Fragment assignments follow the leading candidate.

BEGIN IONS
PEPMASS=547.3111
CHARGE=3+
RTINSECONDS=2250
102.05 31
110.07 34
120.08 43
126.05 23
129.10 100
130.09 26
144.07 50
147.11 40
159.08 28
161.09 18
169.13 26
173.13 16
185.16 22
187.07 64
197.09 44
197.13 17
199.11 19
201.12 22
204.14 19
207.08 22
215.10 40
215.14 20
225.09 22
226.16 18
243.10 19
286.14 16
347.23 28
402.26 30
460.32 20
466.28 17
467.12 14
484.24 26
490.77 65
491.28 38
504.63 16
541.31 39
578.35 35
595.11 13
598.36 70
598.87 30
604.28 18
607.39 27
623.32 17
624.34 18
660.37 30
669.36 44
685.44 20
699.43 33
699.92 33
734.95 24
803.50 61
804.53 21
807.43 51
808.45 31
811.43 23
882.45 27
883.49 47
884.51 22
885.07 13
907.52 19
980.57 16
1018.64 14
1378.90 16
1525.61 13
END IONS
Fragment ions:
  147.11 y1 +K
  347.23 y3 +TV
  460.32 y4 +I
  607.39 y5 +F
  803.50 y7 +PV
  402.26 y7^2
  1018.64 y9 +SK
  578.35 y10^2 +H
  699.43 y12^2 +EI
  734.95 y13^2 +A
  243.10 b2 +(+42.01)-EA
  129.10 y1-H2O
  130.09 y1-NH3
  225.09 b2-H2O
  604.28 b5-H2O
  144.07 a1
  215.10 a2
  541.31 precursor-H2O^3
  466.28 int. IHSK
  102.05 Imm-E
  110.07 Imm-H
  120.08 Imm-F
  699.92 y12^2 M+1
Candidates:
1. (+42.01)-EAEIHSKPVFITVK (90%)
Molecular formula: C76H122N18O22
Precursor error: +8.1 ppm
Bond coverage: 9 of 13
From protein: Prostaglandin F2 receptor negative regulator (PTGFRN, Q9P2B2)
Location: 809-822
Protein's organism: Homo sapiens
Measured neutral mass: 1638.911 Da
Stretches of unproven order: E3-I4, S6-K7, P8-V9, T12-V13

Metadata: Source organism: Homo sapiens. For digestion, trypsin was used. The fragments were produced by HCD.